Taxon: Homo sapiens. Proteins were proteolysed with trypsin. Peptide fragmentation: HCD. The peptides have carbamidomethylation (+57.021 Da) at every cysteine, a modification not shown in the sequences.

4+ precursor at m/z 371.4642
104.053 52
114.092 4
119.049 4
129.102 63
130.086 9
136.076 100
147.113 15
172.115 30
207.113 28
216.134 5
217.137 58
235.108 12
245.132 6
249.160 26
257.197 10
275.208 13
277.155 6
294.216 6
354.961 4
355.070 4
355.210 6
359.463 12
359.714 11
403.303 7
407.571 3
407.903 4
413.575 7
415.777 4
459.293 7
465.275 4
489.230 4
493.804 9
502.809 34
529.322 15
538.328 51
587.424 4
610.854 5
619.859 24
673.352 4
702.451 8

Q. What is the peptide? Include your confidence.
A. MIYASSKDAIKKK, high

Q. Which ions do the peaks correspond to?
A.
y1+: 147.11
y2+: 275.21
y3+: 403.30
y5+: 587.42
y5++: 294.22
y6+: 702.45
y7++: 415.78
y8++: 459.29
y9++: 502.81
y10++: 538.33
y11++: 619.86
y11+++: 413.58
b2+: 245.13
y1-H2O+: 129.10
y1-NH3+: 130.09
y2-H2O+: 257.20
y9-H2O++: 493.80
y10-H2O++: 529.32
y11-H2O++: 610.85
a2+: 217.14
YA-CO internal: 207.11
SK internal: 216.13
YA internal: 235.11
IY-CO internal: 249.16
IY internal: 277.16
M immonium: 104.05
Y immonium: 136.08

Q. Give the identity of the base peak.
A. At m/z 136.076 the ion is Y immonium, which denotes the immonium ion of tyrosine.

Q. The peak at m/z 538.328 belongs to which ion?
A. The ion y10++ accounts for m/z 538.328: the last 10 residues (ASSKDAIKKK), charge 2+.

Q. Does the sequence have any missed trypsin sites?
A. 3 altogether: after K7, K11 and K12.

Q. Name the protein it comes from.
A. Cofilin-1 (CFL1, P23528), residues 115 to 127 (shared; other genes: 2).